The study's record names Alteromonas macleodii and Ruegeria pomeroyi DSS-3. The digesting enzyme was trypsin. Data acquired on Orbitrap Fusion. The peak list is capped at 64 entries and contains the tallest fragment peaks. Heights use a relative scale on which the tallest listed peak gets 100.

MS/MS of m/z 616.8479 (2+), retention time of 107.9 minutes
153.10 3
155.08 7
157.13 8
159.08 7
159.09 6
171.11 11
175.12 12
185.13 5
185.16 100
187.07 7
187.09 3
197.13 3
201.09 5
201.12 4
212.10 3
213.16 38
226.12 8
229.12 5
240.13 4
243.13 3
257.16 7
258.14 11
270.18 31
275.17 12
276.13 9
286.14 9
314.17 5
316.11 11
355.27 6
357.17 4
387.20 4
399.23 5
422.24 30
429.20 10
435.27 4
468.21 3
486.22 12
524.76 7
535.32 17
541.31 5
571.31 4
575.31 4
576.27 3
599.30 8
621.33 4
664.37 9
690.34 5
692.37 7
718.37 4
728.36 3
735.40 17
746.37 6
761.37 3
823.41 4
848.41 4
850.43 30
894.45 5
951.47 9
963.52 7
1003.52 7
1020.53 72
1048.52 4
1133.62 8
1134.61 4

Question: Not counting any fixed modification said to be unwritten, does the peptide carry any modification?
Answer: No modifications to list.

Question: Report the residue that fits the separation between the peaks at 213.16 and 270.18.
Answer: The gap amounts to 57.02; the matching residue is glycine (G) at residue mass 57.02.

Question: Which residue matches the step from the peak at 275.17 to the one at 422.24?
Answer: That is a gap of 147.07, so it matches phenylalanine (F) (residue mass 147.07).

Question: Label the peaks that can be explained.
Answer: 275.17: y2 +QK | 422.24: y3 +F | 535.32: y4 +L | 664.37: y5 +E | 735.40: y6 +A | 850.43: y7 +D | 963.52: y8 +L | 1020.53: y9 +G | 1133.62: y10 +L | 213.16: b2 +VL | 270.18: b3 +G | 257.16: y2-H2O | 258.14: y2-NH3 | 718.37: y6-NH3 | 185.16: a2 | 159.08: internal DA-CO | 171.11: internal LG | 187.07: internal DA | 201.09: internal AE | 201.12: internal LD-CO | 229.12: internal LD | 243.13: internal EL | 276.13: internal FQ | 286.14: internal GLD | 314.17: internal AEL | 316.11: internal DAE | 357.17: internal GLDA | 399.23: internal LGLD | 429.20: internal LDAE

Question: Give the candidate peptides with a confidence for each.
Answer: VLGLDAELFQK
Conf.: 99%
Probably mixed in: ALPGAMAADIFR (2+), giving 175.12: y1 | 185.13: b2 | 435.27: y3 | 621.33: y5 | 692.37: y6 | 823.41: y7 | 894.45: y8 | 951.47: y9 | 1048.52: y10